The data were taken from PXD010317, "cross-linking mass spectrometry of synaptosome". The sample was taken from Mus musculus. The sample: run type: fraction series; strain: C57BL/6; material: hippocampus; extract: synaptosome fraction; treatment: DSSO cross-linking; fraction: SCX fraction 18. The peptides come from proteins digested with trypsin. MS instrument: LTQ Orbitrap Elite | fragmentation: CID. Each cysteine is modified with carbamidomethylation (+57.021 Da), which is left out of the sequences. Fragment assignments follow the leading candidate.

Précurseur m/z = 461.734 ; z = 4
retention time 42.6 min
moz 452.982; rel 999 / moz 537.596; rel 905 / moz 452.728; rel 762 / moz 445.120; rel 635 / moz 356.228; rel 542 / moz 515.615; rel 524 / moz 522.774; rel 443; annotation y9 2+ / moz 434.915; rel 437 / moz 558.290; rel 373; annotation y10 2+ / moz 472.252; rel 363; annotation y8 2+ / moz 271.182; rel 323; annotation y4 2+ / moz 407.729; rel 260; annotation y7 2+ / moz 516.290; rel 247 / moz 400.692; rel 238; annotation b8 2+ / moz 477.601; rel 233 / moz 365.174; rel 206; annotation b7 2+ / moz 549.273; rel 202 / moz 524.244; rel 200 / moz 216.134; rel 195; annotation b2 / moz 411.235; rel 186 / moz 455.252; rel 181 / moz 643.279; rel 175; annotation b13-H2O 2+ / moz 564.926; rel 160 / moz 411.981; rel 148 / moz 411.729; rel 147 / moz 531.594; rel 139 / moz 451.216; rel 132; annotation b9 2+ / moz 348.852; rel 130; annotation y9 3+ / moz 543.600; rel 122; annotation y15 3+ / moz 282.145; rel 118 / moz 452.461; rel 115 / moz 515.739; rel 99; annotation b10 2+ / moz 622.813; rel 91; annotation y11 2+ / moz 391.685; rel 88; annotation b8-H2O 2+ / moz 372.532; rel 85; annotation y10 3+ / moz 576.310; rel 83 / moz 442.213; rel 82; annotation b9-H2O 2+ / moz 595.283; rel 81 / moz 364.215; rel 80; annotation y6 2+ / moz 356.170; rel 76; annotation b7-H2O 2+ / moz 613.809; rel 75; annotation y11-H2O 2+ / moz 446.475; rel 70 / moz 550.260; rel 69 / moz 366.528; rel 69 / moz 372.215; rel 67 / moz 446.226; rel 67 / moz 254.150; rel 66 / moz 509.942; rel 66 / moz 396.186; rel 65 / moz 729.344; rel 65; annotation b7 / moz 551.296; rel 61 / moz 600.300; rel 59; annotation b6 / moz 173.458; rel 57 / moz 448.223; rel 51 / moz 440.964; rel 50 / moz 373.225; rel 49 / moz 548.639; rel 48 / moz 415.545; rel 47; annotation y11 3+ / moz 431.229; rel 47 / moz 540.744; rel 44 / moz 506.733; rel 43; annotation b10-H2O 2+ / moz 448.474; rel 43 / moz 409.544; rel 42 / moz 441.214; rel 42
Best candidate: SKPEGTEATESADLPRR [0.99]
PTMs: none
Theoretical neutral mass: 1842.9072 Da
Share of listed intensity explained: 32%
Bond coverage: 8 of 16
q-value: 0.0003
Protein match: Voltage-dependent N-type calcium channel subunit alpha-1B (Cacna1b, O55017)
Protein positions: 834-850